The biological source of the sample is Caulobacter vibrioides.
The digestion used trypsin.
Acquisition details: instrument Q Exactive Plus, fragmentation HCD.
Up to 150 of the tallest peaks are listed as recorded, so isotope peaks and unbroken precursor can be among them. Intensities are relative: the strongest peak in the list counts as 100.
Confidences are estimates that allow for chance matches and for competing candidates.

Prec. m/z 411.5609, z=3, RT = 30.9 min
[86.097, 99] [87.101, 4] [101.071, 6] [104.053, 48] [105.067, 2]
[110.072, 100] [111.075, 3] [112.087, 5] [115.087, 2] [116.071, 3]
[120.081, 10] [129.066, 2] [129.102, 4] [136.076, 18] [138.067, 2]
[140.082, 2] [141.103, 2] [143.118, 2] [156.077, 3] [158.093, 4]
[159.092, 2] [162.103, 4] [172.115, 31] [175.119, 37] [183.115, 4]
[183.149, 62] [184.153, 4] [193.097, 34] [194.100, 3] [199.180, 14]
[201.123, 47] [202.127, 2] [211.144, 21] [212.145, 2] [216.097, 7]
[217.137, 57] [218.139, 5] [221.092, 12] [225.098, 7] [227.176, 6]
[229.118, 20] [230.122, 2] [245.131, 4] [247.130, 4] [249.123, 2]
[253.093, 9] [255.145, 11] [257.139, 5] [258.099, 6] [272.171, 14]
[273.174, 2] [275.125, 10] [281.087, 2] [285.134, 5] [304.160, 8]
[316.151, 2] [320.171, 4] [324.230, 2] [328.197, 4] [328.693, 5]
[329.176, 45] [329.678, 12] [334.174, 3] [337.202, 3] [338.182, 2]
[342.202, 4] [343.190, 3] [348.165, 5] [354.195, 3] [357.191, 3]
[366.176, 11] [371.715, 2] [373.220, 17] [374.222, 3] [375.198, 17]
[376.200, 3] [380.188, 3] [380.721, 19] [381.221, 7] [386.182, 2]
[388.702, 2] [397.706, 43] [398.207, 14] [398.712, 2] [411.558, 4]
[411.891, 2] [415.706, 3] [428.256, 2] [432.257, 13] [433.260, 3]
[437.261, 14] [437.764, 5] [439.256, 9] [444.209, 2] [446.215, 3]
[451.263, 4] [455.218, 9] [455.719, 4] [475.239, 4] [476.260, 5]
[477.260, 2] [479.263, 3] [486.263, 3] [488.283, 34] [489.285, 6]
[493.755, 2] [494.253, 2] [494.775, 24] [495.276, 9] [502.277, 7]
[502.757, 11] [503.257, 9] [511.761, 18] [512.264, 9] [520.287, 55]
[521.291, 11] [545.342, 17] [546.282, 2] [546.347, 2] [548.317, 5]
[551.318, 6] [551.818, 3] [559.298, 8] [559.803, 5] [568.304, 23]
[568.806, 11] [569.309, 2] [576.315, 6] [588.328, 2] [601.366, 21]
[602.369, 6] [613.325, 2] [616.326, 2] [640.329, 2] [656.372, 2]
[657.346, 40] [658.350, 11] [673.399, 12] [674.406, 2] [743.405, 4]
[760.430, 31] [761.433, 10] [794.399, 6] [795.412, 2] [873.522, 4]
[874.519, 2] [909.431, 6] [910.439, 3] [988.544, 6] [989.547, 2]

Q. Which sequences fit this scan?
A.
1. MIDLSQIKER	99%

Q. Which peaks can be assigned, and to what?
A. 86.10: L/I immonium, 217.14: a2, 104.05: M immonium, 175.12: y1, 760.43: y6, 494.78: y8²⁺, 380.72: y6²⁺, 545.34: y4, 437.26: y7²⁺, 432.26: y3, 673.40: y5, 761.43: y6+i, 495.28: y8²⁺+i, 304.16: y2, 381.22: y6²⁺+i, 551.32: y9²⁺, 988.54: y8, 101.07: Q immonium, 112.09: R-NH3 immonium, 218.14: a2+i, 437.76: y7²⁺+i, 328.69: y5-NH3²⁺, 873.52: y7, 87.10: L/I immonium+i, 342.20: int(IDL), 328.20: y5-H2O²⁺, 411.56: p³⁺, 245.13: b2, 743.41: y6-NH3, 158.09: y1-NH3, 551.82: y9²⁺+i, 486.26: y8-NH3²⁺, 337.20: y5²⁺, 433.26: y3+i, 989.55: y8+i, 411.89: p³⁺+i, 546.35: y4+i, 656.37: y5-NH3, 316.15: int(DLS), 428.26: y7-H2O²⁺, 371.72: y6-H2O²⁺, 674.41: y5+i, 444.21: int(DLSQ), 874.52: y7+i
Likely also present: GYILAER (2+), giving 221.09: b2, 334.17: b3, 375.20: y3, 488.28: y4, 601.37: y5